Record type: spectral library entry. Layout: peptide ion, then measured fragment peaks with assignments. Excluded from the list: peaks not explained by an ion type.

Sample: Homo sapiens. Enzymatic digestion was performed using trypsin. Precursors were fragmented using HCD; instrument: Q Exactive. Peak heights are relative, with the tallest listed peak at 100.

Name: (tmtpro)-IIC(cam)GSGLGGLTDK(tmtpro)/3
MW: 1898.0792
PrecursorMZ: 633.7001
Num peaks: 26
143.12 16 internal-GL-CO
171.11 14 internal-GL
215.14 6 internal-LT
228.13 11 internal-GLG
305.21 26 intact tag
329.18 6 internal-GGLT
390.30 28 a1
418.30 90 b1
451.32 74 y1
531.38 83 b2
566.35 63 y2
663.42 6 a3
667.39 77 y3
691.41 29 b3
748.43 19 b4
780.48 5 y4
807.47 8 a5
835.47 25 b5
837.50 10 y5
874.48 16 b6-H2O
892.49 100 b6
894.52 14 y6
977.58 8 a7
1005.57 8 b7
1062.59 8 b8
1119.61 18 b9
Estimated confidence: confident, 99%

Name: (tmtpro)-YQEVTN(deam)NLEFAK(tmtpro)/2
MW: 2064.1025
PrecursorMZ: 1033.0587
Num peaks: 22
136.08 14 imm(Y)
305.21 56 intact tag
440.28 37 a1
451.32 100 y1
468.28 87 b1
522.36 45 y2
596.34 44 b2
669.43 40 y3
697.38 20 a3
725.38 97 b3
796.45 15 a4
798.47 28 y4
824.45 52 b4
911.55 14 y5
925.49 31 b5
1012.53 21 a6
1025.60 41 y6
1040.52 39 b6
1140.62 29 y7
1154.57 17 b7
1241.67 24 y8
1396.68 14 b9
Estimated confidence: confident, 99%

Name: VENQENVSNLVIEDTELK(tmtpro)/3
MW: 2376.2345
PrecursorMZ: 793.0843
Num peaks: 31
102.06 9 imm(E)
185.16 8 internal-LV-CO
199.07 8 internal-DT-H2O
201.12 11 a2
202.08 11 internal-SN
213.16 7 internal-LV
215.14 10 internal-IE-CO
217.08 6 internal-DT
229.12 14 b2
231.10 6 internal-TE
243.11 11 internal-NQ
243.13 13 internal-IE
305.21 11 intact tag
315.17 13 a3
343.16 7 b3
358.16 7 internal-IED
372.15 9 internal-ENQ
414.23 8 internal-VSNL
451.32 100 y1
471.22 6 b4
564.40 71 y2
600.26 6 b5
693.45 19 y3
697.28 7 b6-NH3
714.30 10 b6
796.35 7 b7-NH3
813.37 11 b7
909.52 10 y5
1014.45 7 b9
1038.56 7 y6
1127.53 10 b10
Estimated confidence: confident, 99%